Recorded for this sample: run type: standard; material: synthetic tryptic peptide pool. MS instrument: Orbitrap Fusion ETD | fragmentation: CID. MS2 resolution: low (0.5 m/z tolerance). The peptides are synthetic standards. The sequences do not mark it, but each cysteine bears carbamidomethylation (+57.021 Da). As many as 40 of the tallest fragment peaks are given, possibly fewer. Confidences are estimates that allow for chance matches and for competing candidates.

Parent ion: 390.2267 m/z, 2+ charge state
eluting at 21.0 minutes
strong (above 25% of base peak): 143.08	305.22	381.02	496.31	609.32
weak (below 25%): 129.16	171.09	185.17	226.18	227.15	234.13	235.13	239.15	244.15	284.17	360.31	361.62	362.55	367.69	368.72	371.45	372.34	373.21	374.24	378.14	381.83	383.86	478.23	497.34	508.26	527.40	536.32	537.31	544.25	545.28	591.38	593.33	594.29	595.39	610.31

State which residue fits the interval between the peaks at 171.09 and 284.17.
Subtraction gives 113.08, which matches the residue mass of leucine or isoleucine (L/I) (113.08).

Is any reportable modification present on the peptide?
Negative.

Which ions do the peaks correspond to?
y2 +PK at 244.15, y4 +DH at 496.31, y5 +L at 609.32, y5++ at 305.22, y6++ +L at 361.62, b2 +GL at 171.09, b3 +L at 284.17, b5 +DH at 536.32, y1-H2O at 129.16, y2-H2O at 226.18, y4-H2O at 478.23, y5-H2O at 591.38, a2 at 143.08, a5 at 508.26, parent-H2O++ at 381.02, y4 isotope at 497.34, b5 isotope at 537.31, y5 isotope at 610.31

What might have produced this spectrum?
GLLDHPK
Estimated probability: 0.99

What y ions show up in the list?
y2, y4, y5 and y6.

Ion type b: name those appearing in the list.
b2, b3 and b5.